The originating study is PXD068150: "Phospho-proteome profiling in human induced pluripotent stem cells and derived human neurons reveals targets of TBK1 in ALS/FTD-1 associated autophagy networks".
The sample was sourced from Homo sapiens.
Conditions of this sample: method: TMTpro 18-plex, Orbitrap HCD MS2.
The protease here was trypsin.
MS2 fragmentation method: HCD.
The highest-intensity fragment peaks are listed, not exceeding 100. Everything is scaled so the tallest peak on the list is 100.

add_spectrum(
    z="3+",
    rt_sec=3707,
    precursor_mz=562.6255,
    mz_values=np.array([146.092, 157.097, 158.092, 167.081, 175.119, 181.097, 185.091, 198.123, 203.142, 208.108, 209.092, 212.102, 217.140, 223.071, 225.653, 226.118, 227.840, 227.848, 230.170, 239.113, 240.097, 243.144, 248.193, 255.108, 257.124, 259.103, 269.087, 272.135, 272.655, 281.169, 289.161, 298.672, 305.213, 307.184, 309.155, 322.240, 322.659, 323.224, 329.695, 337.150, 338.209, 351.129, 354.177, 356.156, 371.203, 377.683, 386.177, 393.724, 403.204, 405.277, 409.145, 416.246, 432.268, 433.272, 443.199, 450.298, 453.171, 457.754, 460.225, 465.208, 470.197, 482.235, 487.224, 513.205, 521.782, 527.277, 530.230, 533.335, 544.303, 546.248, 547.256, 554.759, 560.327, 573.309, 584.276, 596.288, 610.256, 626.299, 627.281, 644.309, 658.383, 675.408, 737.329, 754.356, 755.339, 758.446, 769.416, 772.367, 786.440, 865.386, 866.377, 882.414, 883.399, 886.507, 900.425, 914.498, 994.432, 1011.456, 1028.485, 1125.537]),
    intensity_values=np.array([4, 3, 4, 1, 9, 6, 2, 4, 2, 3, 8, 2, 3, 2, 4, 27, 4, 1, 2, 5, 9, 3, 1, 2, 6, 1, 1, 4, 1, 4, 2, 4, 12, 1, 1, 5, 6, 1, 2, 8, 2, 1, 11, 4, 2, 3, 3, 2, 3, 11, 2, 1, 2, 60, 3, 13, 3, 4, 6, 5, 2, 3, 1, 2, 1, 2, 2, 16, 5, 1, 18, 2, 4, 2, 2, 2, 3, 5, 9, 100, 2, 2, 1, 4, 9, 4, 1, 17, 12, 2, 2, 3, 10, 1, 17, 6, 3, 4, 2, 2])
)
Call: (+304.21)-QQPQQQPSGNNR (very high, 99%)
Modified residues: a TMTpro tag on the N-terminus; Elemental formula: C62[13C]7H113N23[15N]2O24; Error: -1.1 ppm; Taxon: Homo sapiens; Measured neutral mass: 1684.855 Da; Stretches of unproven order: none
Identified fragments: 175.119 -> y1 | 289.161 -> y2 | 403.204 -> y3 | 460.225 -> y4 | 547.256 -> y5 | 644.309 -> y6 | 322.659 -> y6++ | 772.367 -> y7 | 900.425 -> y8 | 1028.485 -> y9 | 1125.537 -> y10 | 433.272 -> b1 | 658.383 -> b3 | 786.440 -> b4 | 914.498 -> b5 | 158.092 -> y1-NH3 | 272.135 -> y2-NH3 | 386.177 -> y3-NH3 | 443.199 -> y4-NH3 | 530.230 -> y5-NH3 | 626.299 -> y6-H2O | 627.281 -> y6-NH3 | 754.356 -> y7-H2O | 755.339 -> y7-NH3 | 377.683 -> y7-H2O++ | 882.414 -> y8-H2O | 883.399 -> y8-NH3 | 1011.456 -> y9-NH3 | 554.759 -> y10-NH3++ | 544.303 -> b2-NH3 | 769.416 -> b4-NH3 | 405.277 -> a1 | 533.335 -> a2 | 758.446 -> a4 | 886.507 -> a5 | 157.097 -> internal-PS-CO | 167.081 -> internal-PS-H2O | 185.091 -> internal-PS | 198.123 -> internal-QP-CO | 226.118 -> internal-QP | 257.124 -> internal-QQ | 259.103 -> internal-SGN | 354.177 -> internal-QPQ | 356.156 -> internal-PSGN | 470.197 -> internal-PSGNN | 482.235 -> internal-QPQQ | 305.213 -> whole tag